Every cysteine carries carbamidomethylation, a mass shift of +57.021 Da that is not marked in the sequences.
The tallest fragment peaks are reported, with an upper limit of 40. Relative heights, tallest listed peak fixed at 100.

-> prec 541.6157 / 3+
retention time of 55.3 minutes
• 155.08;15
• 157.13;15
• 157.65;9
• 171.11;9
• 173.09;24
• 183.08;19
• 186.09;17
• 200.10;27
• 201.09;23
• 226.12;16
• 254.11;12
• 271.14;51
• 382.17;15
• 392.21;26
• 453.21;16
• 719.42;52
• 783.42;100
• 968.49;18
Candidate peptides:
1. EAAQAALGQPAHIM[+15.9949]AK (uncertain, 60%)
Precursor neutral mass: 1621.825 Da
Ions assigned:
783.42  y7
392.21  y7²⁺
968.49  y9 +GQ
201.09  b2 +EA
719.42  y7-CH4SO
183.08  b2-H2O
254.11  b3-H2O
382.17  b4-H2O
453.21  b5-H2O
173.09  a2
171.11  internal LG
186.09  internal GQ
200.10  internal AQ
226.12  internal QP
271.14  internal AAQ

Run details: The sample comes from Pseudomonas aeruginosa PAO1. The protease used was trypsin. For these measurements the instrument was Q Exactive.